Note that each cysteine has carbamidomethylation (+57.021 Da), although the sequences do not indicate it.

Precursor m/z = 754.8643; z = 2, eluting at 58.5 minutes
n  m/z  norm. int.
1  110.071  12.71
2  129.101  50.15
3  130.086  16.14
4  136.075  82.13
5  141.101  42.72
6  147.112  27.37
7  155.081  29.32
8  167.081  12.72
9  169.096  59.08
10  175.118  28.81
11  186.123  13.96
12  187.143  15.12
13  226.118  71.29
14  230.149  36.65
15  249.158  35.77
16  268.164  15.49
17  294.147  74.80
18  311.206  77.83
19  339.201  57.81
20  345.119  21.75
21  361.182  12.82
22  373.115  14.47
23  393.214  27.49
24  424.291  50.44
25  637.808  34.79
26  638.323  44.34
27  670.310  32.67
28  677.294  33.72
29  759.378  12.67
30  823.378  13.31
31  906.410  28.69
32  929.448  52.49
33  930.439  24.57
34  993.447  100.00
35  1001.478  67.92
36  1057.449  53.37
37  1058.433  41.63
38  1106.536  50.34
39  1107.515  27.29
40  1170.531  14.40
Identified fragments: {"y1-H2O": 129.101, "y1-NH3": 130.086, "y1": 147.112, "y2-CH4SO": 230.149, "b3": 268.164, "y2": 294.147, "a4": 311.206, "b4": 339.201, "y3": 393.214, "y7-CH4SO": 759.378, "y7": 823.378, "y8-CH4SO": 906.410, "y9-CH4SO": 993.447, "y9": 1057.449, "y10-CH4SO": 1106.536, "y10": 1170.531}
Best match: LGPALSM[Oxidation]GNCVVM[Oxidation]K (prob. 99%)
Modifications: oxidation on M7 and oxidation on M13; Calculated monoisotopic mass: 1507.7197 Da; Precursor error: -3.7 ppm; Explained intensity: 43%; Backbone bonds with an ion: 7 of 13; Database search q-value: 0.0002; Protein: aldehyde dehydrogenase (NAD(+)) (MEDL_37064, A0A8S3T4E0); Species: Mytilus edulis

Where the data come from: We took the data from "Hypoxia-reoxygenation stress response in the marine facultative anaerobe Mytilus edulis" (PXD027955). The sample was taken from Mytilus edulis. Conditions of this sample: material: digestive gland mitochondria; extract: phosphoprotein enrichment; treatment: hypoxia-reoxygenation (10 min anoxia, 15 min reoxygenation). Enzyme used for proteolysis: trypsin. Spectrometer: Q Exactive.